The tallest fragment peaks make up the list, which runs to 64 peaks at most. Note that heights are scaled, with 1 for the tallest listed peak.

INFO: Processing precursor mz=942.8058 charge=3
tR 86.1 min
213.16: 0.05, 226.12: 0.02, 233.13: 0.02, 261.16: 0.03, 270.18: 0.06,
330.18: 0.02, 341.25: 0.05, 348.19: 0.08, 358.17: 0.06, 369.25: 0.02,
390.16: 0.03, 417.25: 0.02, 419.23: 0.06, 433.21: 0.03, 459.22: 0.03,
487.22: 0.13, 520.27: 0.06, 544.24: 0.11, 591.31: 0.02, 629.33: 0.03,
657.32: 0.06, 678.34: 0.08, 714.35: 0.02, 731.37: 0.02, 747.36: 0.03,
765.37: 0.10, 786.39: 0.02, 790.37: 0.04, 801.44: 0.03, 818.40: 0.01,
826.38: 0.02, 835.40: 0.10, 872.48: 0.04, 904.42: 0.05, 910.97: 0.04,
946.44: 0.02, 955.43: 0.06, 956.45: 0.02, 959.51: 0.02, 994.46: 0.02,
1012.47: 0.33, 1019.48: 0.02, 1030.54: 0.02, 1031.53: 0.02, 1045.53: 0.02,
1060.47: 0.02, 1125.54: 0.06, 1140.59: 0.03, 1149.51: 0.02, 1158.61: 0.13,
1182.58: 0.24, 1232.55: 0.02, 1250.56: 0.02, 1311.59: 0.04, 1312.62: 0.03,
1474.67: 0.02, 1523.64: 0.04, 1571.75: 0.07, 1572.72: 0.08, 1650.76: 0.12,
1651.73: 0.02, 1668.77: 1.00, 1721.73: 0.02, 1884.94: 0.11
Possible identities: {"IVGVFGLDASAQPPYEGLGW(+3.99)SSATASNK": "highly likely"}
Modified residues: oxidation to kynurenine on W20; Formula: C126H192N32O42; Calculated mass: 2825.3872 Da; Matched intensity: 79%; Taxon: Sordaria macrospora; Order taken from the database: I1-V2, F5-D8, G19-W20, N27-K28
Matched peaks: 261.16 [y2]; 348.19 [y3]; 419.23 [y4]; 520.27 [y5]; 591.31 [y6]; 678.34 [y7]; 765.37 [y8]; 1012.47 [y10]; 1125.54 [y11]; 1182.58 [y12]; 1311.59 [y13]; 1474.67 [y14]; 1571.75 [y15]; 1668.77 [y16]; 213.16 [b2]; 270.18 [b3]; 369.25 [b4]; 801.44 [b8]; 872.48 [b9]; 959.51 [b10]; 1030.54 [b11]; 1158.61 [b12]; 330.18 [y3-18]; 747.36 [y8-18]; 994.46 [y10-18]; 1650.76 [y16-18]; 1651.73 [y16-17]; 826.38 [y16-17(2+)]; 1140.59 [b12-18]; 341.25 [a4]; 226.12 [QP internal]; 358.17 [PPY internal]; 390.16 [PYE internal]; 417.25 [VFGL internal]; 433.21 [FGLD internal]; 487.22 [PPYE internal]; 544.24 [PPYEG internal]; 657.32 [PPYEGL internal]

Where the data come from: Sample from Sordaria macrospora. Experimental condition: strain: R19027 (wild type); genotype: wild type; genome: PRJNA391581; material: mycelium; time: 7 days; medium: BMM liquid medium; method: trypsin digestion, pH 8. The enzyme used for digestion was trypsin.